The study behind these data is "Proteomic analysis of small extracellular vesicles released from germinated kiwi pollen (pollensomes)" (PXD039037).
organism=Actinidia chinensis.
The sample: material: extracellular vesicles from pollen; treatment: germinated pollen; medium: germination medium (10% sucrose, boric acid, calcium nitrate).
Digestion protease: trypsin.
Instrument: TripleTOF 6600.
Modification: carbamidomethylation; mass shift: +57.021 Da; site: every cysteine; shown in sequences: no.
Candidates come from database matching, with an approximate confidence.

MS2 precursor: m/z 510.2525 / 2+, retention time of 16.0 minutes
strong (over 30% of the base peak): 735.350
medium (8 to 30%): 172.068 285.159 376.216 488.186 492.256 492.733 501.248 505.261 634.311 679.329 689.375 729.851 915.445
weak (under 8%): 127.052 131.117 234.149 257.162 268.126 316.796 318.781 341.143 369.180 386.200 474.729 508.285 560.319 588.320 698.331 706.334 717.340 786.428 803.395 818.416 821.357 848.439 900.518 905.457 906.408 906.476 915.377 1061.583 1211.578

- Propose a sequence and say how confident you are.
  NGLTEEAASK (confident, 99%)

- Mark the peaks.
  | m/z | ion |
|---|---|
| 735.350 | y7 |
| 634.311 | y6 |
| 285.159 | b3 |
| 501.248 | precursor-H2O++ |
| 376.216 | y4 |
| 505.261 | y5 |
| 848.439 | y8 |
| 234.149 | y2 |
| 369.180 | b4-NH3 |
| 386.200 | b4 |
| 257.162 | a3 |
| 268.126 | b3-NH3 |
| 717.340 | y7-H2O |
| 905.457 | y9 |

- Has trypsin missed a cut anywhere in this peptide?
  The peptide contains none.

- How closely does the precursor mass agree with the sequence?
  m/z (calc) = 510.2538; error = -2.6 ppm.

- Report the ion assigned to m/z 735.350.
  m/z 735.350 is labelled y7, which refers to the last 7 residues (TEEAASK), charge 1+.

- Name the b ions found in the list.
  b3 and b4.